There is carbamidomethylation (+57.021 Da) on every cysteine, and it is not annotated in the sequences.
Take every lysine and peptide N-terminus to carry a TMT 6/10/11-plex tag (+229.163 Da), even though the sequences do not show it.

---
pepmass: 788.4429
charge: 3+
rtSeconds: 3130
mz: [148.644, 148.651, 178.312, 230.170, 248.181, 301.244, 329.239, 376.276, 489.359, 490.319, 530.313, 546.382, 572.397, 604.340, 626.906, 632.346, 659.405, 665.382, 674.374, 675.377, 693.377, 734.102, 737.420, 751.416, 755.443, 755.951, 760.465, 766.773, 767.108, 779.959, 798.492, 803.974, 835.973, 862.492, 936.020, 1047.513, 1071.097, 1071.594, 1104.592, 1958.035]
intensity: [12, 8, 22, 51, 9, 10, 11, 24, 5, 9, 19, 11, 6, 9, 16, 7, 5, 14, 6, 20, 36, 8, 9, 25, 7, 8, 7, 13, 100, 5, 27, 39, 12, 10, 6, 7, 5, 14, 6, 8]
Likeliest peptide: VSNYPPCPKPEM[Oxidation]IK [99%]
Modified residues: oxidation on M12 | Chemical formula: C98[13C]12H178N21[15N]3O28S2 | Theoretical neutral mass: 2362.2997 Da | Precursor error: +3.0 ppm | Intensity explained: 63% | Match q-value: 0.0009 | Neutral mass: 2362.307 Da
Peak assignments:
767.108 → precursor-CH4SO^3
230.170 → tag ion
803.974 → y10-CH4SO^2
693.377 → b4
798.492 → y5-CH4SO
751.416 → b9^2
376.276 → y1
530.313 → b3
665.382 → a4
835.973 → y10^2
329.239 → b1
862.492 → y5
301.244 → a1
1047.513 → b7
572.397 → y3-CH4SO
489.359 → y2

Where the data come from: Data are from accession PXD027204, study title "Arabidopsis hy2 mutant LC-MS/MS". Sample source (organism): Arabidopsis thaliana. Seedlings lysed in urea/SDS buffer, FASP digestion, TMT6 labelling, offline pre-fractionation on Ultimate 3000, nano-LC-MS/MS on Orbitrap Fusion Lumos with EASY-nLC; Proteome Discoverer 2.1 and Scaffold Q+. Experimental condition: strain: Col-4; material: seedlings; genotype: wild type; medium: half-strength Murashige and Skoog, 1% sucrose, agar; fraction: 5. The proteins were cleaved with trypsin. The instrument in this experiment was Orbitrap Fusion Lumos; ions were fragmented by HCD.